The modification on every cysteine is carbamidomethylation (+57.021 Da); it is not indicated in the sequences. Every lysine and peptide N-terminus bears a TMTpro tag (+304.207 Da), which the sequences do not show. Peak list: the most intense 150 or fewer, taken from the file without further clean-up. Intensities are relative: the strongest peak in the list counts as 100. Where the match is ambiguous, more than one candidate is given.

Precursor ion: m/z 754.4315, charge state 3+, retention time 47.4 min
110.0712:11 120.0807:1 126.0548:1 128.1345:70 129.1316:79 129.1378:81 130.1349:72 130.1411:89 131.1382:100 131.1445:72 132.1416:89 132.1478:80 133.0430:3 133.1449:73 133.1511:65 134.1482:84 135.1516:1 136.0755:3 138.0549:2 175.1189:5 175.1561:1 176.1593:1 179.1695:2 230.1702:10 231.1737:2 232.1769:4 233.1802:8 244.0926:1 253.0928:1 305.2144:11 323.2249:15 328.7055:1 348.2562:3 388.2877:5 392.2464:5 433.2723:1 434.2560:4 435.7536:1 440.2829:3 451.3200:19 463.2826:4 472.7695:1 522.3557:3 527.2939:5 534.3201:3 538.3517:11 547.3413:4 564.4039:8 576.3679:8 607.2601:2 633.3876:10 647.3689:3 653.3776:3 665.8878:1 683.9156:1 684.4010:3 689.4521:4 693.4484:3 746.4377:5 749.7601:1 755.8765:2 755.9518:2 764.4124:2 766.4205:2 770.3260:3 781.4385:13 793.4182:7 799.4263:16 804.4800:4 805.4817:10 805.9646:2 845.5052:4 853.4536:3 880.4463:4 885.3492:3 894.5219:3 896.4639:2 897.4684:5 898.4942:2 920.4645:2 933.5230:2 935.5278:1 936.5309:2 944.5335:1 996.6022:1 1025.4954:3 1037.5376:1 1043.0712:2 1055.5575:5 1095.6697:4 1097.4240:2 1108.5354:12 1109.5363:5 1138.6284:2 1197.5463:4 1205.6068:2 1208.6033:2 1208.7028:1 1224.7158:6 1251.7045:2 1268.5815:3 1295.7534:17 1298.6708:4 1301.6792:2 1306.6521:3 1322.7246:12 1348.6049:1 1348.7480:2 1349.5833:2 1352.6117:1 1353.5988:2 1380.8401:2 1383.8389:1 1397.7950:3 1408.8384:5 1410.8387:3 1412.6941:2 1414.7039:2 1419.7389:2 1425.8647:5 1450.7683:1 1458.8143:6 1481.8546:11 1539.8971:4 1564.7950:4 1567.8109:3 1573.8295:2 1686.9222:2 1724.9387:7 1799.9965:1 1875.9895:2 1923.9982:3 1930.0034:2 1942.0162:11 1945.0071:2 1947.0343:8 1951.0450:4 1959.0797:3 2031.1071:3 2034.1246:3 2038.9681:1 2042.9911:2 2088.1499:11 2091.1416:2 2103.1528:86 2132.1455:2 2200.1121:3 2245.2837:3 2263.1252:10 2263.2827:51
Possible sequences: {"SALIDEKDQDSK": "90%"}
Theoretical neutral mass: 2260.2732 Da
Intensity explained: 64%
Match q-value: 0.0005
From protein: Glutaredoxin-related protein 5, mitochondrial (Glrx5, D4ADD7)
What each peak is: tag reporter = 128.1345, tag reporter = 129.1316, tag reporter = 129.1378, tag reporter = 130.1349, tag reporter = 130.1411, tag reporter = 131.1382, tag reporter = 131.1445, tag reporter = 132.1416, tag reporter = 132.1478, tag reporter = 133.1449, tag reporter = 133.1511, tag reporter = 134.1482, tag reporter = 135.1516, intact tag = 305.2144, b1 = 392.2464, y1 = 451.3200, b2 = 463.2826, y2 = 538.3517, b3 = 576.3679, y3 = 653.3776, b4 = 689.4521, y4-NH3 = 764.4124, y4 = 781.4385, b5 = 804.4800, y5 = 896.4639, b11-NH3(2+) = 897.4684, b6 = 933.5230, y11(2+) = 935.5278

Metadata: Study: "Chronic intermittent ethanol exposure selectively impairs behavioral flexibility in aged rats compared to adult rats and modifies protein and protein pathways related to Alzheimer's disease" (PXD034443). Origin (species): Rattus norvegicus. The proteins had been digested by trypsin. The spectra were recorded on Q Exactive HF.